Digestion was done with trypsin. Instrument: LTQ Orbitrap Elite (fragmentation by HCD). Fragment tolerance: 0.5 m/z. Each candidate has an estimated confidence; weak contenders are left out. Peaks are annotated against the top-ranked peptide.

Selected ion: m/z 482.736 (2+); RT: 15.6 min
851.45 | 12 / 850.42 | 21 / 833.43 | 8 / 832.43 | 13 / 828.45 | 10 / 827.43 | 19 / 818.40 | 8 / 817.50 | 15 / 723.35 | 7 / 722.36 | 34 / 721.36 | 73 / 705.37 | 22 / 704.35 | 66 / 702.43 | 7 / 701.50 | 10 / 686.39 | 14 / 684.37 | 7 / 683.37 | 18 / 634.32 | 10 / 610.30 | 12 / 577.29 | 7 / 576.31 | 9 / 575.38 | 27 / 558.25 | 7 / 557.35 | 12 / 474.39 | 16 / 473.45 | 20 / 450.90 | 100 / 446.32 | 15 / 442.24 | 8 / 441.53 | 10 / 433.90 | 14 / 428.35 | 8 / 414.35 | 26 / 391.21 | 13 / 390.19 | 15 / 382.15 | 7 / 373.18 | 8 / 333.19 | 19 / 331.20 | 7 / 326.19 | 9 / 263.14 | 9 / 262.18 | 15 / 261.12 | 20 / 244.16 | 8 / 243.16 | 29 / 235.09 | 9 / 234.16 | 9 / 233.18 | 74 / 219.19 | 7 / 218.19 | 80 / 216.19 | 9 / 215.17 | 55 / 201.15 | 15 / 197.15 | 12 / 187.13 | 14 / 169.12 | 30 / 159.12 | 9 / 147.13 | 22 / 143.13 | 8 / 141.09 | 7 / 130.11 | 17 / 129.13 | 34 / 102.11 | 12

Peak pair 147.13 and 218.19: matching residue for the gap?
Gap: 71.06 | Match: alanine (A) | Residue mass: 71.04

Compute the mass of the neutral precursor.
963.457 Da, obtained as 2 × (m/z − 1.00728).

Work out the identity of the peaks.
129.13	y1-18
147.13	y1
201.15	y2-17
218.19	y2
233.18	a2
243.16	b2-18
261.12	b2
333.19	y3
390.19	b3
428.35	y4-18
446.32	y4
557.35	y5-18
575.38	y5
576.31	y5 M+1
686.39	y6-18
704.35	y6
705.37	y6 M+1
817.50	y7
818.40	b7

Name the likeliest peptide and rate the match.
M(+15.99)LEELDAK
How sure: confident, 99%